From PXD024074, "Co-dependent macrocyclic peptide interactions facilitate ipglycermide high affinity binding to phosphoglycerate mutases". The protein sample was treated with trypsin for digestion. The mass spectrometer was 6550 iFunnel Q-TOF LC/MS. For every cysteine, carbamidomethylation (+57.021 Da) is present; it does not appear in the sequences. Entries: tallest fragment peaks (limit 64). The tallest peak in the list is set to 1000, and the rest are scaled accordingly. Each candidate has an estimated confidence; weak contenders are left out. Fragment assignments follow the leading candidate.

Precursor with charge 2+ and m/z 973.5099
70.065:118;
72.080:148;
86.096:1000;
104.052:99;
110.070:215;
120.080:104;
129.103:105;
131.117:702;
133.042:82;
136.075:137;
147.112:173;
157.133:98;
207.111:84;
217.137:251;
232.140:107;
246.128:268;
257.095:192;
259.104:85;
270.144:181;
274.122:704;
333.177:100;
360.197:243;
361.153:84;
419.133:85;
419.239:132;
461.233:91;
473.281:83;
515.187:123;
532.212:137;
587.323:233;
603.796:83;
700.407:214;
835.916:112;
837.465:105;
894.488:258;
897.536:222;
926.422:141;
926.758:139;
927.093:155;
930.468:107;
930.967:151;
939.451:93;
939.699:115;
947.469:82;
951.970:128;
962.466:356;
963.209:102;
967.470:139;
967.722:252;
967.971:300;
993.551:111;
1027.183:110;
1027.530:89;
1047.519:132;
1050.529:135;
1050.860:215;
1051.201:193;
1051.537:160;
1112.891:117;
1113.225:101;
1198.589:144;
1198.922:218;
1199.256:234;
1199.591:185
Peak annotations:
imm. P: 70.065
imm. L/I: 86.096
imm. F: 120.080
y1-H2O: 129.103
y1: 147.112
y3: 333.177
y4: 461.233
y8: 897.536
Rank 1: ADETDEFLKPIILQGEK
Probability: 0.45
Precursor neutral mass: 1945.005 Da